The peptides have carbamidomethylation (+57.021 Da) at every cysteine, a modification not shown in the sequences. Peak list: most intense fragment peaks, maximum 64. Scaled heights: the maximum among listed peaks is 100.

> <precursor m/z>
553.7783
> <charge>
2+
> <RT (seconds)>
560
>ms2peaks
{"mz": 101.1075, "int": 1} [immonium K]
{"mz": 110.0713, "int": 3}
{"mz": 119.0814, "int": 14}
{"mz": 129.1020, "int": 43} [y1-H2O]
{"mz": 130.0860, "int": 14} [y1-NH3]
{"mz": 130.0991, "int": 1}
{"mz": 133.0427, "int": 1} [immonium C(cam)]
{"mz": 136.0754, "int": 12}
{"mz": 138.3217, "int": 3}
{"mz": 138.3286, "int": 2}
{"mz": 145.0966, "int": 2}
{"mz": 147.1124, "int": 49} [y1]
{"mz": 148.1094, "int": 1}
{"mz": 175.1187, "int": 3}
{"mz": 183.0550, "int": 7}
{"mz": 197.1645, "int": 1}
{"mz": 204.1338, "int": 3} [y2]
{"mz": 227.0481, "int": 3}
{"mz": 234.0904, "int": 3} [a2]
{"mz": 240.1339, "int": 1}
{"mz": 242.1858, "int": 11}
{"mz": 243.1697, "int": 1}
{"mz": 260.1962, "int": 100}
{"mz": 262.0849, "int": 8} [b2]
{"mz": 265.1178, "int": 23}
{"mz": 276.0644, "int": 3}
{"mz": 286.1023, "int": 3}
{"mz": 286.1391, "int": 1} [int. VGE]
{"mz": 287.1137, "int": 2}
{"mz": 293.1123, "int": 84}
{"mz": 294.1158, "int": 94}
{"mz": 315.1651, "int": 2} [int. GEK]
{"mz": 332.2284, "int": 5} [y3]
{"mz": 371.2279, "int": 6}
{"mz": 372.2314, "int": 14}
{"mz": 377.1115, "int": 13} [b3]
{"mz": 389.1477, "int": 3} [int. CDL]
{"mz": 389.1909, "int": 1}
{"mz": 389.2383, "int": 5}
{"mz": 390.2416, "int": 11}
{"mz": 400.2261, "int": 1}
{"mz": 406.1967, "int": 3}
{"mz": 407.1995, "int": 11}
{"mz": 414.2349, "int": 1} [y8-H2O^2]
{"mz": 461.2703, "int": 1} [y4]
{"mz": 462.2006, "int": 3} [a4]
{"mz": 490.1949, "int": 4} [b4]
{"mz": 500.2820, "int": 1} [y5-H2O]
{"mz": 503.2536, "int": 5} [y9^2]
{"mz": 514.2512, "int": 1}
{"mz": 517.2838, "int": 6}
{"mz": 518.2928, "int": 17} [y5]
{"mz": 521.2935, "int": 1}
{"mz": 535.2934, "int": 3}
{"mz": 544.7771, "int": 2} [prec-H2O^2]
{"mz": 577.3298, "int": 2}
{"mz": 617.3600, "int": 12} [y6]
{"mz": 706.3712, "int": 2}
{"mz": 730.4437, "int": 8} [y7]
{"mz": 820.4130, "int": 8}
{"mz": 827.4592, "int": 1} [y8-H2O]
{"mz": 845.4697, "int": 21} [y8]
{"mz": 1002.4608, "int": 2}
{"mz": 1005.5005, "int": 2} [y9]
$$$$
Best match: TCDLVGEKGK
Estimated confidence: 0.99
Also possible: nothing close
Mods: only the fixed ones
Formula: C45H79N13O17S
Calculated mass: 1105.5438 Da
Mass error: -1.5 ppm
Intensity explained: 33%
Bonds covered: 9 of 9
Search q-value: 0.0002
Protein: Cation-dependent mannose-6-phosphate receptor (M6PR, P20645)
Position in protein: 31-40
Taxon: Homo sapiens
Order not fixed by the main ion series: none

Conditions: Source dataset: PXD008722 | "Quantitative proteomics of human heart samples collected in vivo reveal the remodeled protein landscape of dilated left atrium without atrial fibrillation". The sample analysed here came from Homo sapiens. Recorded for this sample: material: right atrium biopsy; clinical group: mitral valve regurgitation; fraction: 11. The digestion used trypsin. The instrument was Q Exactive, and the fragmentation method was HCD.